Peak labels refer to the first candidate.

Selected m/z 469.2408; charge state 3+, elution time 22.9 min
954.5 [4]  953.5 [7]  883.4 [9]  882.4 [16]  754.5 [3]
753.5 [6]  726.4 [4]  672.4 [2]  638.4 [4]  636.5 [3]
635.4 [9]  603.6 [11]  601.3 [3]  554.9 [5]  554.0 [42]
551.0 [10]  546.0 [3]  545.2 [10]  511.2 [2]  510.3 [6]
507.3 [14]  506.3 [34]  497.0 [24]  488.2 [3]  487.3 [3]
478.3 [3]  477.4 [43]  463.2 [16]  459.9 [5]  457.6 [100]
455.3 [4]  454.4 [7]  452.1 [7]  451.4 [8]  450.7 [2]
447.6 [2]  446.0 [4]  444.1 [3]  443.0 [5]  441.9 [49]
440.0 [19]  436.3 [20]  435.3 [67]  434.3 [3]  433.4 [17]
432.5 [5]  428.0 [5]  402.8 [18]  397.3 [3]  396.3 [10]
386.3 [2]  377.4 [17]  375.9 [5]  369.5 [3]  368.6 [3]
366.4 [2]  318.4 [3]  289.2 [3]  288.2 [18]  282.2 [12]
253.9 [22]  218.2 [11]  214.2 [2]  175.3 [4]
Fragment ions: 175.3 [y1 +R], 288.2 [y2 +I], 435.3 [y3 +F], 218.2 [y3^2], 506.3 [y4 +A], 253.9 [y4^2], 635.4 [y5 +E], 375.9 [y6^2 +D], 440.0 [y7^2 +K], 497.0 [y8^2 +N], 554.0 [y9^2 +N], 603.6 [y10^2 +V], 402.8 [y10^3], 282.2 [b3-H2O], 396.3 [b4-H2O], 510.3 [b5-H2O], 377.4 [b7-H2O^2], 882.4 [b8-H2O], 441.9 [b8-H2O^2], 477.4 [b9-H2O^2], 551.0 [b10-H2O^2], 436.3 [y3 M+1], 507.3 [y4 M+1], 636.5 [y5 M+1], 883.4 [b8-H2O M+1]
Hits:
#1 EAVNNKDEAFIR [99%]
Mods: none | Theoretical neutral mass: 1404.6997 Da | Precursor mass error: +0.6 ppm | Backbone bonds with an ion: 10 of 11 | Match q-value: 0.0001 | Neutral mass: 1404.701 Da

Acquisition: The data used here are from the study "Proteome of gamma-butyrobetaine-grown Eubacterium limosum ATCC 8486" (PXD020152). Organism: Eubacterium limosum. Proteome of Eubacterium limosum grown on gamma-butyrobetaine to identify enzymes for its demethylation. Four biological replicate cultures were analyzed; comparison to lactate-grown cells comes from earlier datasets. Conditions of this sample: strain: ATCC 8486; genome: CP019962.1; material: cells; treatment: gamma-butyrobetaine as growth substrate; dose: 50 mM; medium: defined anaerobic low salt medium. The peptides result from digestion with trypsin. The data come from Orbitrap Fusion. Fragments were measured at unit resolution, so match them within 0.5 m/z.